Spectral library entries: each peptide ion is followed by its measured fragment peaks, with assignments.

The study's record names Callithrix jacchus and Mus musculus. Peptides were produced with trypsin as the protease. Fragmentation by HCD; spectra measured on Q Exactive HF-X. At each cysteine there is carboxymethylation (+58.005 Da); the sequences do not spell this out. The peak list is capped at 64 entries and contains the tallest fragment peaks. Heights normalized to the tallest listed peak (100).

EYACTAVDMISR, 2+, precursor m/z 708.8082
102.055	15	a1
104.053	28	immonium M
110.072	33	?
120.081	54	?
129.102	45	?
130.086	15	?
134.027	30	?
136.075	55	immonium Y
143.118	14	?
147.112	22	?
157.133	34	?
159.092	15	?
171.112	30	?
175.119	34	y1
185.128	39	?
187.107	15	?
203.139	15	?
205.098	15	?
212.488	16	?
212.514	25	?
221.059	19	?
229.155	19	?
235.108	21	?
245.187	17	?
247.109	32	?
265.118	100	a2
275.101	25	b2-H2O
293.112	40	b2
300.155	78	?
301.157	79	?
304.187	23	?
318.144	19	?
318.180	24	?
319.182	37	?
320.124	34	?
321.126	40	?
346.138	36	b3-H2O
392.166	16	?
393.167	20	?
406.215	16	?
419.226	18	?
420.227	23	?
434.212	25	?
435.213	29	?
460.231	17	?
461.226	20	?
477.252	21	?
478.258	29	?
504.242	15	?
505.245	53	?
506.254	96	?
548.295	21	?
574.314	19	?
591.337	42	?
619.333	44	?
621.300	48	y5
720.369	53	y6
791.405	55	y7
870.401	15	?
873.490	17	?
892.455	54	y8
1053.468	43	y9
1124.504	49	y10
1154.510	14	?
Chance of being right: 0.99